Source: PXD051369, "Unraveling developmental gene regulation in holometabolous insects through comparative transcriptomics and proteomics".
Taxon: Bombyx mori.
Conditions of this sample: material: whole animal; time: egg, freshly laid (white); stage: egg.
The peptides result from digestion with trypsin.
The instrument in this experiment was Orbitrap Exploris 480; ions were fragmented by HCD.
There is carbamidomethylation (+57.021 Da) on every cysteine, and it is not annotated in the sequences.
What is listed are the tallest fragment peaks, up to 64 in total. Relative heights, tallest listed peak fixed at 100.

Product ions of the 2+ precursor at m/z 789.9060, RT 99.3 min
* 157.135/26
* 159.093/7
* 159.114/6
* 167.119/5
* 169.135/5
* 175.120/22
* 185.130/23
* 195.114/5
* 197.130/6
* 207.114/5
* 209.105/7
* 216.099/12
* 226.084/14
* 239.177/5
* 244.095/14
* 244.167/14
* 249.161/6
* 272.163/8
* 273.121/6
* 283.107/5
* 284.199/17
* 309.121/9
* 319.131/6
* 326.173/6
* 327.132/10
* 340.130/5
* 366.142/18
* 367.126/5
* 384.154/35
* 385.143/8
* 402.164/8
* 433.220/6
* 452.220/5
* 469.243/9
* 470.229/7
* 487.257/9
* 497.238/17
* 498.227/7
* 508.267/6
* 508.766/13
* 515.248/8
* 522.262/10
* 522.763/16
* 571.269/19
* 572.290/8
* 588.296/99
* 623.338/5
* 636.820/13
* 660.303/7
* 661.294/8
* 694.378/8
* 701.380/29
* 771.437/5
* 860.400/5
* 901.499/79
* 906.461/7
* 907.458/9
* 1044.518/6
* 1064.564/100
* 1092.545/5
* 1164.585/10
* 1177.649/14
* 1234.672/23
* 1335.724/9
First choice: ENTGLYLSLPGCVR
Confidence in the match: 99%
Bonds covered: 8 of 13
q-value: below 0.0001
Taxon: Bombyx mori
Precursor neutral mass: 1577.797 Da
Order not shown by the fragments: E1-N2, L7-S8, P10-V13
Marked peaks: 175.120 (y1), 216.099 (a2), 226.084 (b2-18), 244.095 (b2), 272.163 (int(TGL)), 273.121 (int(NTG)), 327.132 (b3-18), 384.154 (b4-18), 402.164 (b4), 487.257 (a5), 497.238 (b5-18), 498.227 (b5-17), 515.248 (b5), 571.269 (y5-17), 588.296 (y5), 660.303 (b6-18), 661.294 (b6-17), 701.380 (y6), 901.499 (y8), 1064.564 (y9), 1177.649 (y10), 1234.672 (y11), 1335.724 (y12)